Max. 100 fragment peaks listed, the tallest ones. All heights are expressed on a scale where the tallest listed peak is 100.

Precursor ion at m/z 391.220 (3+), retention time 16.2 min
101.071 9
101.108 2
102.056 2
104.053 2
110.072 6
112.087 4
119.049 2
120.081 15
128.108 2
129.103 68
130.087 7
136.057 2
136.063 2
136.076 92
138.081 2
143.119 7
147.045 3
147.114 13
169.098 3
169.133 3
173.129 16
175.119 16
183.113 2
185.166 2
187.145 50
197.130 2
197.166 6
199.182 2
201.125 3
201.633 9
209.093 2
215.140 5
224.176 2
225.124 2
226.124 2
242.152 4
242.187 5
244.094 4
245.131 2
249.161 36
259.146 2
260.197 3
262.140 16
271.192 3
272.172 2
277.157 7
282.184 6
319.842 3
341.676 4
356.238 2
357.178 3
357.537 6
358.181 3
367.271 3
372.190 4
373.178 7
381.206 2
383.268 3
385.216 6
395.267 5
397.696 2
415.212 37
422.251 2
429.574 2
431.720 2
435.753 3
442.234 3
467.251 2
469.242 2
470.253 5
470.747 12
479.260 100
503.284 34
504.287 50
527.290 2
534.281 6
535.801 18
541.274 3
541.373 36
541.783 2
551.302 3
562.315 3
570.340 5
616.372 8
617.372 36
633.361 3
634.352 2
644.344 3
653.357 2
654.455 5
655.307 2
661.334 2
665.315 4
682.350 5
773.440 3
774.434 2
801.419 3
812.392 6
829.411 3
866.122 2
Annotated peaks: 175.119 is y1+; 551.302 is y4+; 682.350 is y5+; 341.676 is y5++; 829.411 is y6+; 415.212 is y6++; 479.260 is y7++; 319.842 is y7+++; 535.801 is y8++; 357.537 is y8+++; 215.140 is b2+; 534.281 is y4-NH3+; 665.315 is y5-NH3+; 812.392 is y6-NH3+; 470.747 is y7-NH3++; 527.290 is y8-NH3++; 197.130 is b2-H2O+; 661.334 is b6-NH3+; 187.145 is a2+; 385.216 is parent-H2O+++; 242.187 is internal LK; 101.108 is imm K; 104.053 is imm M; 112.087 is imm R-NH3; 120.081 is imm F; 136.076 is imm Y
Candidates, best first: {"TLKFMGYRR": 0.99}
PTMs: none | Theoretical neutral mass: 1170.6332 Da | Matched intensity: 44% | Bonds covered: 6 of 8 | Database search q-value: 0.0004 | Source protein: (2R)-sulfolactate sulfo-lyase subunit beta (SAMN02745219_00775, A0A1M6CVZ7) | Protein positions: 2-10 | Measured neutral mass: 1170.638 Da

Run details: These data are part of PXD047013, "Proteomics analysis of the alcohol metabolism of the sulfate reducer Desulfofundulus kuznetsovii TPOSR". Species sampled: Desulfofundulus sp. TPOSR. The sample: strain: TPOSR (DSM 110707); genome: GCF_011393055.1; material: cells; treatment: lactate (20 mM) as electron donor; time: mid-exponential phase. Protease for the digest: trypsin. Measured on Orbitrap Exploris 480 (HCD).